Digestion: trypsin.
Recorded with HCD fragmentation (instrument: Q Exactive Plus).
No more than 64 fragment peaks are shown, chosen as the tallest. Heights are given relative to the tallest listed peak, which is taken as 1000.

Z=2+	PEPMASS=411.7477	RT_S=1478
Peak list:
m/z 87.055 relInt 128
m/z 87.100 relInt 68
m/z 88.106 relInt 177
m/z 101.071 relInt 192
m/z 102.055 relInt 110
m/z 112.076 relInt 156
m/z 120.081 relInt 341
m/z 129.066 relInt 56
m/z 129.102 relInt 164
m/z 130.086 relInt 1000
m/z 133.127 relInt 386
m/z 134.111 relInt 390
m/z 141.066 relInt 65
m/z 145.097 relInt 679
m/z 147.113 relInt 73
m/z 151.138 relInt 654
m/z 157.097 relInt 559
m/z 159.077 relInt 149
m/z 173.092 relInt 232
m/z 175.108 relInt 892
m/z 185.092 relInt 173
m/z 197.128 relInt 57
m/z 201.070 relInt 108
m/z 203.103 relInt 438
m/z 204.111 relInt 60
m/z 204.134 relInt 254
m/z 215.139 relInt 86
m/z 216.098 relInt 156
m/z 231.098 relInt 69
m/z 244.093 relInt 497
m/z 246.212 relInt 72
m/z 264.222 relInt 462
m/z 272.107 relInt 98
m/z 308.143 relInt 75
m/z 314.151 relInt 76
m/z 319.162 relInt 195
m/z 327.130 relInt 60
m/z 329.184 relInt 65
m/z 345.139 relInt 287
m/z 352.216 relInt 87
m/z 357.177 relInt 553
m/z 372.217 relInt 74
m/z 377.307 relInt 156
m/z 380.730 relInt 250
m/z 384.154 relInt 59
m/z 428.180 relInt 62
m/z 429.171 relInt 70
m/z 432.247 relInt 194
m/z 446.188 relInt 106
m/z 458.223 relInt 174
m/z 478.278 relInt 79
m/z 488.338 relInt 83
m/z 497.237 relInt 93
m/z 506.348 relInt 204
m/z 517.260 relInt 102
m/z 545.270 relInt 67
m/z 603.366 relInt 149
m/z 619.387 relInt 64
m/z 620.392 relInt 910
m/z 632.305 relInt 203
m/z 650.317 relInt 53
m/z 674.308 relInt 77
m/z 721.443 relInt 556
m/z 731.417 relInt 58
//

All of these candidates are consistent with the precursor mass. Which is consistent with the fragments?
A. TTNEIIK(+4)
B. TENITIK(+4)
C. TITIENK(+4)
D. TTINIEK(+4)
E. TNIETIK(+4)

Answer: A
Per candidate, the matched b and y ions number 8 for A, 6 for B, 3 for C, 4 for D and 6 for E.

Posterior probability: 0.99
Peak identities: 151.138 = y1 +K(+4); 264.222 = y2 +I; 377.307 = y3 +I; 506.348 = y4 +E; 620.392 = y5 +N; 721.443 = y6 +T; 203.103 = b2 +TT; 446.188 = b4 +NE; 133.127 = y1-H2O; 134.111 = y1-NH3; 246.212 = y2-H2O; 488.338 = y4-H2O; 603.366 = y5-NH3; 352.216 = y6-H2O^2; 185.092 = b2-H2O; 428.180 = b4-H2O; 175.108 = a2; 327.130 = TNE-H2O internal; 345.139 = TNE internal; 357.177 = NEI internal; 458.223 = TNEI internal; 87.055 = imm(N); 102.055 = imm(E)